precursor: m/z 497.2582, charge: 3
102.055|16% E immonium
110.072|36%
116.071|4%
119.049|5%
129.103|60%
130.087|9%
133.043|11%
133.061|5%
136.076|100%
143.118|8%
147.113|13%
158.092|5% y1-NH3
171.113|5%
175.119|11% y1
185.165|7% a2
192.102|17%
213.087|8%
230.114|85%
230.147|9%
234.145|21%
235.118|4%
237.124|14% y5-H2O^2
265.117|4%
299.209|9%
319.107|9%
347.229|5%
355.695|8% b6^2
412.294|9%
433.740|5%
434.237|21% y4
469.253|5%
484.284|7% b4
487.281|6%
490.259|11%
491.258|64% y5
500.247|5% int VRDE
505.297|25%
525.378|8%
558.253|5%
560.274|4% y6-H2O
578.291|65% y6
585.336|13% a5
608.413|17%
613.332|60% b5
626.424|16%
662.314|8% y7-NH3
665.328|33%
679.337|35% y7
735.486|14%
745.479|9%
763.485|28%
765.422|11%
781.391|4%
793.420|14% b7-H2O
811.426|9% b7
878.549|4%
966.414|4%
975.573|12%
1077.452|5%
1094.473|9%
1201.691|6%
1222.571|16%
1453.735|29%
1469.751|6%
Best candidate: IVRDEPTTSGGTTR
Confidence: almost certain, 99%
Formula: C60H104N20O24
Theoretical neutral mass: 1488.7532 Da
Mass error: -0.3 ppm
Precursor neutral mass: 1488.753 Da
Order not shown by the fragments: I1-D4, G11-T13

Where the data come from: The material is from Trypanosoma brucei. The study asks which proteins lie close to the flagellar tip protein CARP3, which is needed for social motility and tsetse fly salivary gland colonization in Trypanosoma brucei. The sample: material: cells; time: bloodstream form. The proteins underwent trypsin digestion. Spectra were acquired on Q Exactive. The software merged each recognised isotope cluster into one peak at charge 1.